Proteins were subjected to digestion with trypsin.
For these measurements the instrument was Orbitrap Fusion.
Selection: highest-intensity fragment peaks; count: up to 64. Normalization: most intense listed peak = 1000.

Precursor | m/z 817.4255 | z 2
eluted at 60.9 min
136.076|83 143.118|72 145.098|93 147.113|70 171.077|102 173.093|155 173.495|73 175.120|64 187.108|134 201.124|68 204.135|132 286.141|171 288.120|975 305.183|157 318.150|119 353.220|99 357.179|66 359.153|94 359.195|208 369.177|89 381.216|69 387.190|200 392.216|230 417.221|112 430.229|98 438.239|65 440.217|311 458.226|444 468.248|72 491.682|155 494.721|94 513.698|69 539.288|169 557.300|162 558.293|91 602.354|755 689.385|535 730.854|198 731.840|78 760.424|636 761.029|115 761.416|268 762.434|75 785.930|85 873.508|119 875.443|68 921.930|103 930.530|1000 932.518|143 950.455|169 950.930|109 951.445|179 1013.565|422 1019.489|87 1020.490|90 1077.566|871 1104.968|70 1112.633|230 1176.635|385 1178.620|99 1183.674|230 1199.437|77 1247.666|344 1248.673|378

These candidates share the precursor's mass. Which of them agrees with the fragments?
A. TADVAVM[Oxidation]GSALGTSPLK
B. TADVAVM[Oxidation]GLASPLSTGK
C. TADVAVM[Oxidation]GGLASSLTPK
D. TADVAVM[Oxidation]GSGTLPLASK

TADVAVM[Oxidation]GLASPLSTGK, candidate B.

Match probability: 99%
Fragment ions: a(2) at 145.098, y(1) at 147.113, b(2) at 173.093, y(2)-NH3 at 187.108, int LS at 201.124, y(2) at 204.135, int ADV at 286.141, b(3) at 288.120, y(3) at 305.183, int AVM[Oxidation] at 318.150, int ADVA at 357.179, a(4) at 359.195, b(4)-H2O at 369.177, b(4) at 387.190, y(4) at 392.216, int VAVM[Oxidation] at 417.221, a(5) at 430.229, b(5)-H2O at 440.217, b(5) at 458.226, y(11) 2+ at 539.288, b(6) at 557.300, y(6) at 602.354, y(7) at 689.385, y(8) at 760.424, y(9) at 873.508, y(10) at 930.530, y(11)-CH4SO at 1013.565, y(11) at 1077.566, y(12)-CH4SO at 1112.633, y(12) at 1176.635, y(13)-CH4SO at 1183.674, y(13) at 1247.666, y(13) M+1 at 1248.673